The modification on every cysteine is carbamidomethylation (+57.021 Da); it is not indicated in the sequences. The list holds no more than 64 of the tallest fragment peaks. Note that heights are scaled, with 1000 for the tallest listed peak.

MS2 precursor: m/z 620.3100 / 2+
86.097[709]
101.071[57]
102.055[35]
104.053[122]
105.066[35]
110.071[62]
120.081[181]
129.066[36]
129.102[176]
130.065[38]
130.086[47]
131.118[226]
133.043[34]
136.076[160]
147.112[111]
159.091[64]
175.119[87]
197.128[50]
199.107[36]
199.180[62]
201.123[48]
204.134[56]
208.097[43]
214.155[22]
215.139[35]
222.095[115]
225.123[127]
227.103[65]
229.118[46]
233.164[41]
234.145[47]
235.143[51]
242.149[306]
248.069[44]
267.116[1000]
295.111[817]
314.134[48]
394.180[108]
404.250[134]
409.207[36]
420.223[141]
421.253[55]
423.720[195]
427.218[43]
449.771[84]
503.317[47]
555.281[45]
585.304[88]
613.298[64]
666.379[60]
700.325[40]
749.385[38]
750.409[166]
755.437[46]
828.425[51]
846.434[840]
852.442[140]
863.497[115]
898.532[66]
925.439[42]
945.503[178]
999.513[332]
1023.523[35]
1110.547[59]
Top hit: MYVPESLWSK, 99%
Precursor error: +4.0 ppm; Explained intensity: 62%; Bond coverage: 6 of 9; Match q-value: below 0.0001; Protein: Multifunctional fusion protein (A0A7M7LJ07); Organism: Nasonia vitripennis; Measured neutral mass: 1238.605 Da; Residues whose order the peaks leave open: M1-Y2, E5-L7
Assigned peaks: y1 = 147.112 | y2 = 234.145 | y3 = 420.223 | y6 = 749.385 | y7 = 846.434 | y7 2+ = 423.720 | y8 = 945.503 | b2 = 295.111 | b3 = 394.180 | y1-H2O = 129.102 | y1-NH3 = 130.086 | y7-H2O = 828.425 | a2 = 267.116 | internal VP = 197.128 | internal PE-CO = 199.107 | internal SL = 201.123 | internal PE = 227.103 | internal PES = 314.134 | internal PESL = 427.218 | internal PESLW = 613.298 | internal PESLWS = 700.325 | immonium L/I = 86.097 | immonium E = 102.055 | immonium M = 104.053 | immonium Y = 136.076 | immonium W = 159.091
Probably co-isolated: LQFGEYVSLGK (2+), giving y2 = 204.134 | b2 = 242.149 | y4 = 404.250 | y5 = 503.317 | y6 = 666.379 | y8 = 852.442 | y9 = 999.513

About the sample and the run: Taxon: Nasonia vitripennis. Protein digestion was performed with trypsin. The mass spectrometer used for acquisition was Q Exactive HF.